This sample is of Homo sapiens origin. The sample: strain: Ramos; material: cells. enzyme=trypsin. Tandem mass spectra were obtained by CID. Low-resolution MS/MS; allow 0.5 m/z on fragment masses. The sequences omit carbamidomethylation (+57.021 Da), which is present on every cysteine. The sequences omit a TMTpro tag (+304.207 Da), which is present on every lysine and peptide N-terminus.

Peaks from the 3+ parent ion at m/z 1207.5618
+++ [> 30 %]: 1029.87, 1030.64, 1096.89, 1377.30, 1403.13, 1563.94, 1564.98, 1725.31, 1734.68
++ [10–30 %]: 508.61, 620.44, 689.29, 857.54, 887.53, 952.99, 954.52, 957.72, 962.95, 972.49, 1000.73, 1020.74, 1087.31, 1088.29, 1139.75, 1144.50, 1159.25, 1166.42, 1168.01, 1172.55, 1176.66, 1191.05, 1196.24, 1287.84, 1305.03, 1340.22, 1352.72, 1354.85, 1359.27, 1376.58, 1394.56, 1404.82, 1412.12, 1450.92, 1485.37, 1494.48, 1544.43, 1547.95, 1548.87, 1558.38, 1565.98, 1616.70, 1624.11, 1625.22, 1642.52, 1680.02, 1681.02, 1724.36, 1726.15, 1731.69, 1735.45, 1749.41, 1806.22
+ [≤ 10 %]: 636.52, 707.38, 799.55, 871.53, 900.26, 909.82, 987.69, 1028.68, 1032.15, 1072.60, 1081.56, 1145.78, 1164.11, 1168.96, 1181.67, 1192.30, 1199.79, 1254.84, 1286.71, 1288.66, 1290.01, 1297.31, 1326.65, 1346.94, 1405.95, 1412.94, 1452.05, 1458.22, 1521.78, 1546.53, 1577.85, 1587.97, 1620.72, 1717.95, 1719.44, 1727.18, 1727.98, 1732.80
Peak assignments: 508.61 (y_2 +GK); 636.52 (y_3 +Q); 799.55 (y_4 +Y); 1680.02 (y_16); 1029.87 (y_20^2); 1376.58 (y_28^2); 1558.38 (y_31^2 +NSY); 620.44 (b_4); 707.38 (b_5 +S); 1199.79 (b_11); 1286.71 (b_12 +S); 1563.94 (b_14 +YN); 1717.95 (b_16 +PG); 1028.68 (b_20^2); 1547.95 (y_14-H2O); 1181.67 (b_11-H2O); 1548.87 (y_14-H2O iso1)
Best candidate: SGGNSYGSGGASYNPGSHGGYGGGSGGGSSYQGK (firm, 99%)
Modified residues: only the fixed ones | Chemical formula: C139[13C]14H224N42[15N]4O56 | Monoisotopic mass: 3619.6445 Da | Intensity explained: 19% | Cleavages seen: 13 of 33 | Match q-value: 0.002 | From protein: Interleukin enhancer-binding factor 3 (ILF3, Q12906) | Organism: Homo sapiens | Measured neutral mass: 3619.664 Da